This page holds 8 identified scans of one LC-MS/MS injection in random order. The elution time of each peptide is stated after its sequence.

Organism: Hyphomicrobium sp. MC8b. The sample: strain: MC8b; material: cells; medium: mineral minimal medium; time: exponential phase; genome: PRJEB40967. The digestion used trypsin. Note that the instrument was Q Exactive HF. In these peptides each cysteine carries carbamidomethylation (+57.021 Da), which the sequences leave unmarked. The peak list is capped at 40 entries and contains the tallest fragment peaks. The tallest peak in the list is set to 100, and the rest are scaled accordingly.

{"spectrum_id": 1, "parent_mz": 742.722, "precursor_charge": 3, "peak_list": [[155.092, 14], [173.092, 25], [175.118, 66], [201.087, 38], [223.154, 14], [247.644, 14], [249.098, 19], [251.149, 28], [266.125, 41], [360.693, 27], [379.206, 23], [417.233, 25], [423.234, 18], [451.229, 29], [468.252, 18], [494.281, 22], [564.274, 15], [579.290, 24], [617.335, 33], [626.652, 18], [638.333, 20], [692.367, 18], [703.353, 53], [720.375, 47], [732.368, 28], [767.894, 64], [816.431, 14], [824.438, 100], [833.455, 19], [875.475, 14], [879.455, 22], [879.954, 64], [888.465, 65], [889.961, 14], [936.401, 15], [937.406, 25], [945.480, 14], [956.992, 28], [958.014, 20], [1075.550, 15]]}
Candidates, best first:
1) AEIHQLATETGLEIPEYRR (99%)
Annotated peaks:
- a2, 173.092
- y1, 175.118
- b2, 201.087
- internal IH-CO, 223.154
- y3^2, 247.644
- internal IH, 251.149
- internal HQ, 266.125
- y5^2, 360.693
- internal IHQ, 379.206
- y6^2, 417.233
- a4, 423.234
- b4, 451.229
- y3, 494.281
- b5, 579.290
- y10^2, 617.335
- y16^3, 638.333
- b6, 692.367
- y5-NH3, 703.353
- y5, 720.375
- y12^2, 732.368
- y13^2, 767.894
- y6-NH3, 816.431
- y14^2, 824.438
- y6, 833.455
- y15-H2O^2, 879.455
- y15-NH3^2, 879.954
- y15^2, 888.465
- y7-NH3, 945.480
- y16^2, 956.992
Elution time: 53.3 minutes

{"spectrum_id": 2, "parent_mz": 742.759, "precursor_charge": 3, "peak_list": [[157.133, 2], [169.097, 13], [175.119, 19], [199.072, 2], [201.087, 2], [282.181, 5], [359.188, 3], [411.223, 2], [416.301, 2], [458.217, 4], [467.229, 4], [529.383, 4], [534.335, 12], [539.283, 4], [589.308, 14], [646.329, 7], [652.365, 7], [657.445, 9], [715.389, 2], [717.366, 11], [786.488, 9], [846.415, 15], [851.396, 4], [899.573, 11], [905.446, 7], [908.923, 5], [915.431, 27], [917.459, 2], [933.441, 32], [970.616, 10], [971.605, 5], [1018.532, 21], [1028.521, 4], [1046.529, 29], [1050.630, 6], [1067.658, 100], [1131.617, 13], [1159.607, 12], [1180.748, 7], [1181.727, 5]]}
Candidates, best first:
1) RFGLDGAESIIPALEQIIKR (99%)
Annotated peaks:
- internal PA, 169.097
- y1, 175.119
- internal AE, 201.087
- internal IPA, 282.181
- b7^2, 359.188
- internal PALE, 411.223
- y3, 416.301
- b9-H2O^2, 458.217
- b9^2, 467.229
- y4, 529.383
- y9^2, 534.335
- internal PALEQ, 539.283
- b5, 589.308
- b6, 646.329
- internal PALEQI, 652.365
- y5, 657.445
- b7, 717.366
- y6, 786.488
- b8, 846.415
- y7, 899.573
- a9, 905.446
- b9-H2O, 915.431
- b9, 933.441
- y8, 970.616
- a10, 1018.532
- b10-H2O, 1028.521
- b10, 1046.529
- y9-NH3, 1050.630
- y9, 1067.658
- a11, 1131.617
- b11, 1159.607
- y10, 1180.748
Elution time: 83.2 minutes

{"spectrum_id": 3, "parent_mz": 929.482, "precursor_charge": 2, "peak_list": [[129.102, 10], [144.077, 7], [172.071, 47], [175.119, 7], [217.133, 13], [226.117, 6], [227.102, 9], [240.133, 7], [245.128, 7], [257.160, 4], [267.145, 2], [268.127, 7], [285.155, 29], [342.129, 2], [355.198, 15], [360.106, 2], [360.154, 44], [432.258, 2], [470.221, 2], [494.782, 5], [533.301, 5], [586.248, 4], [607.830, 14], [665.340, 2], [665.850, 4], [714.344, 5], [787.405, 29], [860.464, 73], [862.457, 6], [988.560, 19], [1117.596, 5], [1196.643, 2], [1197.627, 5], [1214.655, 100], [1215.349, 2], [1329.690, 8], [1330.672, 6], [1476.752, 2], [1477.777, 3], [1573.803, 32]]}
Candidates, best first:
1) NGIPFDPEKPMVTSGIR (99%)
Annotated peaks:
- a2, 144.077
- b2, 172.071
- y1, 175.119
- internal PF-CO, 217.133
- internal PE, 227.102
- internal PF, 245.128
- a3, 257.160
- b3-H2O, 267.145
- b3-NH3, 268.127
- b3, 285.155
- internal DPE, 342.129
- internal PEK, 355.198
- internal PFD, 360.154
- y4, 432.258
- internal DPEK, 470.221
- y9^2, 494.782
- y5, 533.301
- internal PFDPE, 586.248
- y11^2, 607.830
- y12^2, 665.340
- internal PFDPEK, 714.344
- y14^2, 787.405
- y8, 860.464
- y9, 988.560
- y10, 1117.596
- y11-H2O, 1196.643
- y11-NH3, 1197.627
- y11, 1214.655
- y12, 1329.690
- y13, 1476.752
- y14, 1573.803
Elution time: 59.7 minutes

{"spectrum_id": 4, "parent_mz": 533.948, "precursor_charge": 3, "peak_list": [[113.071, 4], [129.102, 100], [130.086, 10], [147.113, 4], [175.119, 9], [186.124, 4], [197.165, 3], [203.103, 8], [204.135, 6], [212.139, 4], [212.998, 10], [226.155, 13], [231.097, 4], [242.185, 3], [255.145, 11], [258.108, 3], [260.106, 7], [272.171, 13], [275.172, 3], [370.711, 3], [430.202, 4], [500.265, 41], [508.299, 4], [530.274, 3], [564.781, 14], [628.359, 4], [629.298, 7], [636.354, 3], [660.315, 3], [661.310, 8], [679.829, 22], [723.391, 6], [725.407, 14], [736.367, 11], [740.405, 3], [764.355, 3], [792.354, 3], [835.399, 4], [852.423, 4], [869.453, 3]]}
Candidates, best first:
1) KLTEMQESGAPRPR (99%)
Annotated peaks:
- y1, 175.119
- b2, 242.185
- y2-NH3, 255.145
- y2, 272.171
- y7^2, 370.711
- y4-NH3, 508.299
- y10^2, 564.781
- y11^2, 629.298
- y6-NH3, 636.354
- y12^2, 679.829
- y7-NH3, 723.391
- y13^2, 736.367
- y7, 740.405
- y8-NH3, 852.423
- y8, 869.453
Elution time: 15.6 minutes

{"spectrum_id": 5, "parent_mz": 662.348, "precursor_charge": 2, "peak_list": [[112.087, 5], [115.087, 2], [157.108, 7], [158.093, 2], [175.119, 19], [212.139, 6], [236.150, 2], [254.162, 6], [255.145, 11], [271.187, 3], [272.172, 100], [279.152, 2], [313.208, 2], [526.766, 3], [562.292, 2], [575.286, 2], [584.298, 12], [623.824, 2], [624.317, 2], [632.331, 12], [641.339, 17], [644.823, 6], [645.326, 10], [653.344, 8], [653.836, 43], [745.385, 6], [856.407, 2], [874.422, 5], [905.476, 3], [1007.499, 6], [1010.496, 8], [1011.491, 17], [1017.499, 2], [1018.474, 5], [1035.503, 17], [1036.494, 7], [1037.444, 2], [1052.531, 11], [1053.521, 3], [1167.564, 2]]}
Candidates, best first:
1) RRHEIGSSEPR (99%)
Annotated peaks:
- imm R-NH3, 112.087
- y1-H2O, 157.108
- y1-NH3, 158.093
- y1, 175.119
- y2-H2O, 254.162
- y2-NH3, 255.145
- y2, 272.172
- b2, 313.208
- b9^2, 526.766
- b4-NH3, 562.292
- y5, 575.286
- y10^2, 584.298
- precursor-H2O^2, 653.344
- precursor-NH3^2, 653.836
- y7, 745.385
- y8-H2O, 856.407
- y8, 874.422
- b8-H2O, 905.476
- y9, 1011.491
- b9-NH3, 1035.503
- b9, 1052.531
- y10, 1167.564
Elution time: 4.1 minutes

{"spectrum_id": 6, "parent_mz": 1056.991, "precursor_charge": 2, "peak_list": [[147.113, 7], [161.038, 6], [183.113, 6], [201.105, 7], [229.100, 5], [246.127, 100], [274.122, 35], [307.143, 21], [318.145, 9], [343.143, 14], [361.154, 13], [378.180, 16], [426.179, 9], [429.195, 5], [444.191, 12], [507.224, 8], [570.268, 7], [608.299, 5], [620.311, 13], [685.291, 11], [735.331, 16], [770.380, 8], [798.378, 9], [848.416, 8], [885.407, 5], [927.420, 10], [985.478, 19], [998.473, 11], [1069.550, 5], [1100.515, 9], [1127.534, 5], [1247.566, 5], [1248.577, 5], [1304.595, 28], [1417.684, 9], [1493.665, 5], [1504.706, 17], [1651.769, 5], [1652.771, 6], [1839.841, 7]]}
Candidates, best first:
1) CISTFSIGFDHIDLEACK (99%)
Annotated peaks:
- y1, 147.113
- a2, 246.127
- b2, 274.122
- y2, 307.143
- b3-H2O, 343.143
- b3, 361.154
- y3, 378.180
- internal DLEA, 429.195
- b4-H2O, 444.191
- y4, 507.224
- y5, 620.311
- y6, 735.331
- y7, 848.416
- y8, 985.478
- y9, 1100.515
- y10, 1247.566
- y10 M+1, 1248.577
- y11, 1304.595
- y12, 1417.684
- b13, 1493.665
- y13, 1504.706
- y14, 1651.769
- y14 M+1, 1652.771
- y16, 1839.841
Elution time: 78.0 minutes

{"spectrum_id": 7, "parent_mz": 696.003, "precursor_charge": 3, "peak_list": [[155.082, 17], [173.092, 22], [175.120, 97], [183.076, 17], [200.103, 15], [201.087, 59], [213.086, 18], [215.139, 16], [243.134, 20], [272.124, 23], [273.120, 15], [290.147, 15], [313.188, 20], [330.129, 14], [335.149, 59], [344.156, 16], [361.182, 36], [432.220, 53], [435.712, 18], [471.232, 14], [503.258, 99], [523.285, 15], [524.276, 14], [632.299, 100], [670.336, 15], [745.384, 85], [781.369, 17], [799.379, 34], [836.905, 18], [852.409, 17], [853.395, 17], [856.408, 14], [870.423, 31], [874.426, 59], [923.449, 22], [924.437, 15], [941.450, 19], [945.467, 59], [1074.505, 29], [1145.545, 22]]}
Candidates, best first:
1) QALLDEEAAAEAELEAAADR (99%)
Annotated peaks:
- internal EA-CO, 173.092
- y1, 175.120
- b2-NH3, 183.076
- b2, 200.103
- internal EA, 201.087
- internal EL-CO, 215.139
- internal EL, 243.134
- internal EAA, 272.124
- y2-NH3, 273.120
- y2, 290.147
- b3, 313.188
- internal EEA, 330.129
- y3-NH3, 344.156
- y3, 361.182
- y4, 432.220
- y5, 503.258
- b5-H2O, 523.285
- b5-NH3, 524.276
- y6, 632.299
- b6, 670.336
- y7, 745.384
- b7-H2O, 781.369
- b7, 799.379
- b8-H2O, 852.409
- b8-NH3, 853.395
- y8-H2O, 856.408
- b8, 870.423
- y8, 874.426
- b9-H2O, 923.449
- b9-NH3, 924.437
- b9, 941.450
- y9, 945.467
- y10, 1074.505
- y11, 1145.545
Elution time: 80.9 minutes

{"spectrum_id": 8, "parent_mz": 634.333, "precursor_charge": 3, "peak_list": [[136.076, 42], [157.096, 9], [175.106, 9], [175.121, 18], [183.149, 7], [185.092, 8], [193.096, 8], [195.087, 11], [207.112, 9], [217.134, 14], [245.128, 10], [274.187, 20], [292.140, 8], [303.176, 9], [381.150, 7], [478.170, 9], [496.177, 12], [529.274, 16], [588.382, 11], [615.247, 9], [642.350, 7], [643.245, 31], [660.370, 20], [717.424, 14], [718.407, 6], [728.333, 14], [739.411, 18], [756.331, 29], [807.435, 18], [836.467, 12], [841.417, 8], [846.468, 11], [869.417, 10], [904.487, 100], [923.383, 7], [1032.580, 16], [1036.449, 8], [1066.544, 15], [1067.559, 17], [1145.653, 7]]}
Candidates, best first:
1) HGADDFLIKPFSGLEVR (99%)
Annotated peaks:
- y1, 175.121
- b2, 195.087
- internal PF-CO, 217.134
- internal PF, 245.128
- y2, 274.187
- b4, 381.150
- b5-H2O, 478.170
- b5, 496.177
- a6, 615.247
- y6-H2O, 642.350
- b6, 643.245
- y6, 660.370
- a7, 728.333
- b7, 756.331
- y7, 807.435
- a8, 841.417
- b8, 869.417
- y8, 904.487
- y9, 1032.580
- y10, 1145.653
Elution time: 73.0 minutes